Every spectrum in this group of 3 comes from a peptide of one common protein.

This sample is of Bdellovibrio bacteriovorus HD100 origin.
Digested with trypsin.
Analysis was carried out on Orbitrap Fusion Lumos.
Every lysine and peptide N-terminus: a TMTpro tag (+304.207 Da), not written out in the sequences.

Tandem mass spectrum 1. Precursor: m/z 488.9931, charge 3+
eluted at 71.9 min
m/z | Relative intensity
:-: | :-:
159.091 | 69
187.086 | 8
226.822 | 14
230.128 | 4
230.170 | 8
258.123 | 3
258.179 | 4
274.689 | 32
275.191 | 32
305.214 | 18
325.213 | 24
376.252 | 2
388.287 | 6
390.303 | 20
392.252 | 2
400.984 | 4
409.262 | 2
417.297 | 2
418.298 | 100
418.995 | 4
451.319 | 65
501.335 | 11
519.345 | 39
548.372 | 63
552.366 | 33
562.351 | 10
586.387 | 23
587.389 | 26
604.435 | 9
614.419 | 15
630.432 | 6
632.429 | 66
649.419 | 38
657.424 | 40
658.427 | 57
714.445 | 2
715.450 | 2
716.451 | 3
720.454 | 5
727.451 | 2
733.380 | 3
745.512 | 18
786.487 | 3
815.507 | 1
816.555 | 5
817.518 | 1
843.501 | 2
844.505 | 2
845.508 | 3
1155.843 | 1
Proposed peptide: ITIIAPTK (prob. 99%)
Peak identities:
451.319  y1+ +K
552.366  y2+ +T
649.419  y3+ +P
325.213  y3++
720.454  y4+ +A
418.298  b1+ +I
519.345  b2+ +T
632.429  b3+ +I
745.512  b4+ +I
816.555  b5+ +A
501.335  b2-H2O+
614.419  b3-H2O+
390.303  a1+
604.435  a3+
305.214  intact tag

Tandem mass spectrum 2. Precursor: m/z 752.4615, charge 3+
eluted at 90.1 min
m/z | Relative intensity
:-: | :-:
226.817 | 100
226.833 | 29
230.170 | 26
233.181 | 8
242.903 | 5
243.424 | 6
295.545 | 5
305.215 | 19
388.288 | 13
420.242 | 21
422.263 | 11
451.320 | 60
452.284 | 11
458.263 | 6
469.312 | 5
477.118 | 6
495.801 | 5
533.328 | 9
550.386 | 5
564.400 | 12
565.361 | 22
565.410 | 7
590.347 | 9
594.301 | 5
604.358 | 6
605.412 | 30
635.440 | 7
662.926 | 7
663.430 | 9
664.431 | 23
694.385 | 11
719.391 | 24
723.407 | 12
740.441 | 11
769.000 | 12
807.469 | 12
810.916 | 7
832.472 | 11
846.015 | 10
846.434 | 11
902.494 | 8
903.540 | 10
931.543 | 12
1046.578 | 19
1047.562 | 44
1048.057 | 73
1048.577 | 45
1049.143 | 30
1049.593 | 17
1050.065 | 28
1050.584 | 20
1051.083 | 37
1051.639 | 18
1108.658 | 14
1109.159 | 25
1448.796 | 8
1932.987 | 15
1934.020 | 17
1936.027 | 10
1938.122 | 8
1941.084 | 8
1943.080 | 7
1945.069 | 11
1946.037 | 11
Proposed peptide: DLADLVDKIVNK (prob. 99%)
Peak identities:
451.320  y1+ +K
565.361  y2+ +N
664.431  y3+ +V
605.412  y5++ +KI
662.926  y6++ +D
769.000  y8++ +LV
420.242  b1+ +D
533.328  b2+ +L
604.358  b3+ +A
719.391  b4+ +D
832.472  b5+ +L
931.543  b6+ +V
1046.578  b7+ +D
846.015  b10++ +KIV
305.215  intact tag
663.430  y6++ iso1

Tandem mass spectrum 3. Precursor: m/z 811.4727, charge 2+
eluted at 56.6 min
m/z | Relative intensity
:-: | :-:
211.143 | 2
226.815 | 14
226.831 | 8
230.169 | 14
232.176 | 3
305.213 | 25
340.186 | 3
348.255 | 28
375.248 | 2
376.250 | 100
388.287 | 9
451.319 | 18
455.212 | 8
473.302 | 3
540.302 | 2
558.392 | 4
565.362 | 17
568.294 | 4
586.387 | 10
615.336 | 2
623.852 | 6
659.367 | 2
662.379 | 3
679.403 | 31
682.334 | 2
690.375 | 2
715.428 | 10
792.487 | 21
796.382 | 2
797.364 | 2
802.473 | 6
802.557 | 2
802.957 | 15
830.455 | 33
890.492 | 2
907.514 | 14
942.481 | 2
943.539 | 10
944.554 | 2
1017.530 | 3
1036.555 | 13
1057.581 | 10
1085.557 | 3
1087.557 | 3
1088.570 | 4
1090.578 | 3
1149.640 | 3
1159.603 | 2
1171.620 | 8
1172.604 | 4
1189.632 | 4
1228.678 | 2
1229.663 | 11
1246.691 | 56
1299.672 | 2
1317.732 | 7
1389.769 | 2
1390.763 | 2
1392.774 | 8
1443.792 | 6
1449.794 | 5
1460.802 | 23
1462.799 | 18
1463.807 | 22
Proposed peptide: APIEDINNK (prob. 99%)
Peak identities:
451.319  y1+ +K
565.362  y2+ +N
679.403  y3+ +N
792.487  y4+ +I
907.514  y5+ +D
1036.555  y6+ +E
1149.640  y7+ +I
1246.691  y8+ +P
623.852  y8++
376.250  b1+ +A
473.302  b2+ +P
586.387  b3+ +I
715.428  b4+ +E
830.455  b5+ +D
943.539  b6+ +I
1057.581  b7+ +N
1171.620  b8+ +N
662.379  y3-NH3+
890.492  y5-NH3+
1228.678  y8-H2O+
1229.663  y8-NH3+
615.336  y8-NH3++
348.255  a1+
558.392  a3+
802.473  parent-H2O++
802.957  parent-NH3++
211.143  int. PI
340.186  int. PIE
455.212  int. PIED
568.294  int. PIEDI
682.334  int. PIEDIN
305.213  intact tag

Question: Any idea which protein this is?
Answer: General secretion pathway protein D (gspD, Q6MMM9).

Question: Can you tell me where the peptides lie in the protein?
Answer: APIEDINNK (88-96), ITIIAPTK (137-144), DLADLVDKIVNK (277-288).

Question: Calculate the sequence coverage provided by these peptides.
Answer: They cover 4% of the protein, 29 of its 765 residues.